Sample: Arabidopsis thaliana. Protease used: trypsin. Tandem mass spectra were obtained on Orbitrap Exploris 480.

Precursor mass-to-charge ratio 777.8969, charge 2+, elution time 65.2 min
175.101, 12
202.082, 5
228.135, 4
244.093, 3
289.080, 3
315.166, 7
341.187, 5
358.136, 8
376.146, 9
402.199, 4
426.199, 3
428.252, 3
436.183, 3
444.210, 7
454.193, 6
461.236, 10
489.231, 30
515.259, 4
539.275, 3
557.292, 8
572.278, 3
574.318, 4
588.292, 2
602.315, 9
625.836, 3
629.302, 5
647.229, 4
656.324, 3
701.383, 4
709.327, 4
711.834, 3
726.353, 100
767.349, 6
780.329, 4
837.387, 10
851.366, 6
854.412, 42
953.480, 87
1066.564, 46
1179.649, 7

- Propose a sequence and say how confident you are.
  SSSNLIVQPGGPGGER
Reliability: 99%
Other candidates: none in contention

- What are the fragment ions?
  202.082 is int. SN, 228.135 is int. NL, 244.093 is b3-H2O, 315.166 is int. SNL, 358.136 is b4-H2O, 376.146 is b4, 402.199 is int. SSNL, 428.252 is int. SNLI, 461.236 is a5, 489.231 is b5, 515.259 is y5, 572.278 is y6, 574.318 is a6, 602.315 is b6, 629.302 is y7, 701.383 is b7, 709.327 is y8-NH3, 726.353 is y8, 837.387 is y9-NH3, 854.412 is y9, 953.480 is y10, 1066.564 is y11, 1179.649 is y12

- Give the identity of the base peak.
  m/z 726.353 represents y8, namely the last 8 residues (PGGPGGER), charge 1+.